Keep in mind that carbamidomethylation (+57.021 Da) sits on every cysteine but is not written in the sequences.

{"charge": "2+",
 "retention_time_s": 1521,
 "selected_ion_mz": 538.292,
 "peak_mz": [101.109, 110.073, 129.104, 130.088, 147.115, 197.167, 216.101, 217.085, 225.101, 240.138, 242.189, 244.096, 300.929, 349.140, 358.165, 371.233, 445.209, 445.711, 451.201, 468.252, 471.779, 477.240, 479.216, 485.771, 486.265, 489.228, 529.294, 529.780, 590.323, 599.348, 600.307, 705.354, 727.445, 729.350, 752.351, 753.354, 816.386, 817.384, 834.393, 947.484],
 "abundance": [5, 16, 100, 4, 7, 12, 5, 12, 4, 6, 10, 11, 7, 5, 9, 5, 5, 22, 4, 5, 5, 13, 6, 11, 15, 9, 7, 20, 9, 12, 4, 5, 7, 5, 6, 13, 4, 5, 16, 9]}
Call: KIEDIKNES - 0.99
Modifications: none | Chemical formula: C45H78N12O18 | Calculated mass: 1074.5557 Da | Bonds covered: 7 of 8 | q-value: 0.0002 | From protein: Resolvase (CKN69_13260, A0A2R8A4U3) | Protein positions: 186-194 | Organism: Carnobacterium divergens | Residues the ladder does not order: N7-E8
Labelled peaks:
- 349.140: y3
- 477.240: y4
- 590.323: y5
- 705.354: y6
- 834.393: y7
- 947.484: y8
- 242.189: b2
- 371.233: b3
- 486.265: b4
- 599.348: b5
- 727.445: b6
- 485.771: b8^2
- 217.085: y2-H2O
- 816.386: y7-H2O
- 468.252: b4-H2O
- 101.109: a1
- 529.780: p-NH3^2
- 358.165: internal-IED

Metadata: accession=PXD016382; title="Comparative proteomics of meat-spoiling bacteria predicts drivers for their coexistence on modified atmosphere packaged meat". Recorded for this sample: material: bacterial cells; medium: meat simulation medium; time: exponential growth phase. Enzyme used for proteolysis: trypsin. Acquisition: HCD on Q Exactive HF-X.